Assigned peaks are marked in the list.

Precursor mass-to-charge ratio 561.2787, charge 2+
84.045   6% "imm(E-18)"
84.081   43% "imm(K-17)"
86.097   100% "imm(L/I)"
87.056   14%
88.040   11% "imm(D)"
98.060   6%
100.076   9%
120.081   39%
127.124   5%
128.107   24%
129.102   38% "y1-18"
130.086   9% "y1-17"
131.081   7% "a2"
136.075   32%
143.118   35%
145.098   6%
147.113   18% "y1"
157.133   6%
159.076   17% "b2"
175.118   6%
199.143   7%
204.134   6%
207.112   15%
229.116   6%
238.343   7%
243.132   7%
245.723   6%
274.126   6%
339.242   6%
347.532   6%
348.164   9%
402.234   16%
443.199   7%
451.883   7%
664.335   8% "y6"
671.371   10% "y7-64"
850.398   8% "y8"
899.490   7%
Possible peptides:
- SALDAIEAGM(ox)K, probability 0.90
Mods: oxidation on M10; Formula: C46H80N12O18S; Mass error: -0.5 ppm; Cleavages seen: 4 of 10; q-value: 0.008; Organism: Flavobacterium johnsoniae

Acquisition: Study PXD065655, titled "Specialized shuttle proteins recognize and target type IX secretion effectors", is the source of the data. The specimen is from Flavobacterium johnsoniae. The sample: strain: CJ1827 (streptomycin-resistant derivative of ATCC 17061); material: cell lysate; medium: Casitone Yeast Extract (CYE); extract: anti-GFP co-immunoprecipitation after DSSO cross-linking. Proteolytic enzyme: trypsin. Spectra from Q Exactive Plus. These are deconvoluted peaks, so an ion of higher charge, the precursor included, can appear at its 1+ m/z.